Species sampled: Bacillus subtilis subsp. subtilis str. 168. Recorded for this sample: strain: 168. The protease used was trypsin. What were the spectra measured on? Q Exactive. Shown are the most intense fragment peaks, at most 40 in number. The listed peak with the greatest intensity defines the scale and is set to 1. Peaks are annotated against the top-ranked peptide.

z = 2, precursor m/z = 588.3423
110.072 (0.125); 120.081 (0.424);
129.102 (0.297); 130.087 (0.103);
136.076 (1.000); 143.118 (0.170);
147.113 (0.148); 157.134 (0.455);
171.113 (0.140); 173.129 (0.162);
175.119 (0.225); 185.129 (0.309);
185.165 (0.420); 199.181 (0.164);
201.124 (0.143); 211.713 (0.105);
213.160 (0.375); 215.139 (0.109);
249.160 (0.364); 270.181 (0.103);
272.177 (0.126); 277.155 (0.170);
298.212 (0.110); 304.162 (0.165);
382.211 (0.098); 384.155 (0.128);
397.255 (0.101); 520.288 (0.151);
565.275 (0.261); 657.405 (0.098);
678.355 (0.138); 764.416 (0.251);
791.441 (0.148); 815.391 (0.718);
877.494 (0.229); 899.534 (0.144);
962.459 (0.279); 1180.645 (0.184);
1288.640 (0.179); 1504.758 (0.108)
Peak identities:
* 136.076 = imm Y
* 175.119 = y1
* 249.160 = a2
* 277.155 = b2
* 657.405 = y6
* 899.534 = y8
Possible sequences: {"LYLEIAGQLR": "90%"}
Modified residues: none
Chemical formula: C54H90N14O15
Explained intensity: 22%
From protein: Penicillin-binding protein 4* (pbpE, P32959)
Residues: 395-404